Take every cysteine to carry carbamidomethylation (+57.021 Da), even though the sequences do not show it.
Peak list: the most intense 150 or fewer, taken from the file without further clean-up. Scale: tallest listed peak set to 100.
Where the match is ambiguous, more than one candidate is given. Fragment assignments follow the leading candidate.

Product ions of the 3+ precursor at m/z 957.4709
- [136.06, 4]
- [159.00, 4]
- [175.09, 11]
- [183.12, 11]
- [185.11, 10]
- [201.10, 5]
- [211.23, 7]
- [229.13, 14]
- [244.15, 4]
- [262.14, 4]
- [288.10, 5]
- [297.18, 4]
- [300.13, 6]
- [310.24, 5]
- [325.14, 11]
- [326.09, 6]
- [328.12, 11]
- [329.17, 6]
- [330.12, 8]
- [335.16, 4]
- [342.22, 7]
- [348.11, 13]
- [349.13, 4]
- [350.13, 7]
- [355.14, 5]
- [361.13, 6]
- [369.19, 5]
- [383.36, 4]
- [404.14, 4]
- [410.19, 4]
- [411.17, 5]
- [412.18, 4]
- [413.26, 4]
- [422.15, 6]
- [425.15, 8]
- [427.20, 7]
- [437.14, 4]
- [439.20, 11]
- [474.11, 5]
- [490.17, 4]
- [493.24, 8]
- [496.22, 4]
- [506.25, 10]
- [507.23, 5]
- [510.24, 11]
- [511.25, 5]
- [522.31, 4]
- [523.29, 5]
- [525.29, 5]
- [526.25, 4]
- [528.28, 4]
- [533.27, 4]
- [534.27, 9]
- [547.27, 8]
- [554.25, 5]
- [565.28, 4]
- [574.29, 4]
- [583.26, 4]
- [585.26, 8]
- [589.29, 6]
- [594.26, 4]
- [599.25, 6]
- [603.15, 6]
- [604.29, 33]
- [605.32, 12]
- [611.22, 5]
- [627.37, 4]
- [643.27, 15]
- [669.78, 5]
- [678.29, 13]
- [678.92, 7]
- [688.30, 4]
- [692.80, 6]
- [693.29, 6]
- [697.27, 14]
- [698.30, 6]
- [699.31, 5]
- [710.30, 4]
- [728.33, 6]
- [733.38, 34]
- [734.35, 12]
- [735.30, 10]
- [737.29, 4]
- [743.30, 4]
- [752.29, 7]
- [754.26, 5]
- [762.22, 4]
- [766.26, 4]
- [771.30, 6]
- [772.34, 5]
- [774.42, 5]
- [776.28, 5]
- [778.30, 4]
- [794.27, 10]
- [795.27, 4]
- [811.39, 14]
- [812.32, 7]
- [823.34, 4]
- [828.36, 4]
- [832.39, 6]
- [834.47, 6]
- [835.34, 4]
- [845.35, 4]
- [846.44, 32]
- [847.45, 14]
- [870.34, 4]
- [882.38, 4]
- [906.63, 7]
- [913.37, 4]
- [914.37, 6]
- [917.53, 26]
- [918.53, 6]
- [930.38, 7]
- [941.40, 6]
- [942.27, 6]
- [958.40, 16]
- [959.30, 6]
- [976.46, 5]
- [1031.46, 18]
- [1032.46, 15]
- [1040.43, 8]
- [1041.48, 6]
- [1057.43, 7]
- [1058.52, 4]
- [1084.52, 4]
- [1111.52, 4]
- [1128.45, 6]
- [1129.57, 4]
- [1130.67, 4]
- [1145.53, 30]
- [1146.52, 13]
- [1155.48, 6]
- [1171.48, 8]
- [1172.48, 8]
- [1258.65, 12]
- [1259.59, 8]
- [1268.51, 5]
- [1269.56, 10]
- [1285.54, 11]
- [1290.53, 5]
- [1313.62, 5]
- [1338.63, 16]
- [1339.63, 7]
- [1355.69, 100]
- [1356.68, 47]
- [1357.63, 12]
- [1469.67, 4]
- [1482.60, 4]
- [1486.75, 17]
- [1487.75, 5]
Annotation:
| m/z | ion |
|---|---|
| 1355.69 | y13 |
| 1356.68 | y13 isotope |
| 733.38 | y7 |
| 604.29 | y6 |
| 846.44 | y8 |
| 1145.53 | y11 |
| 917.53 | y9 |
| 1031.46 | y10 |
| 1486.75 | y14 |
| 1338.63 | y13-NH3 |
| 643.27 | b10++ |
| 1032.46 | y10 isotope |
| 697.27 | b5 |
| 811.39 | b6 |
| 847.45 | y8 isotope |
| 348.11 | b3 |
| 1146.52 | y11 isotope |
| 678.29 | y13++ |
| 605.32 | y6 isotope |
| 734.35 | y7 isotope |
| 1258.65 | y12 |
| 175.09 | y1 |
| 1285.54 | b10 |
| 794.27 | b6-NH3 |
| 506.25 | a4 |
| 185.11 | b2 |
| 534.27 | b4 |
| 1259.59 | y12 isotope |
| 1171.48 | b9 |
| 330.12 | b3-H2O |
| 547.27 | y5 |
| 1040.43 | b8-NH3 |
| 1057.43 | b8 |
| 812.32 | b6 isotope |
| 1041.48 | b8-NH3 isotope |
| 941.40 | b7-NH3 |
| 698.30 | b5 isotope |
| 918.53 | y9 isotope |
| 1487.75 | y14 isotope |
| 1268.51 | b10-NH3 |
| 288.10 | y2 |
| 795.27 | b6-NH3 isotope |
| 136.06 | Imm-Y |
| 159.00 | Imm-W |
| 1058.52 | b8 isotope |
Top candidate: PSYWYNFVNNVMPLNNALEGGTTIR
Estimated confidence: very strong, 99%
Modifications: none
Molecular formula: C130H192N34O38S
Mass error: +1.8 ppm
Bonds covered: 20 of 24
Observed mass: 2869.391 Da
Order not fixed by the main ion series: P1-S2, F7-V8, G21-T23

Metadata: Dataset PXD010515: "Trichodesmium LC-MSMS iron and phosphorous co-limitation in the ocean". Derived from Trichodesmium erythraeum IMS101. Experimental condition: strain: IMS101. The protease used was trypsin. Measured on Orbitrap Fusion. Expect fragment mass errors of up to 0.5 m/z.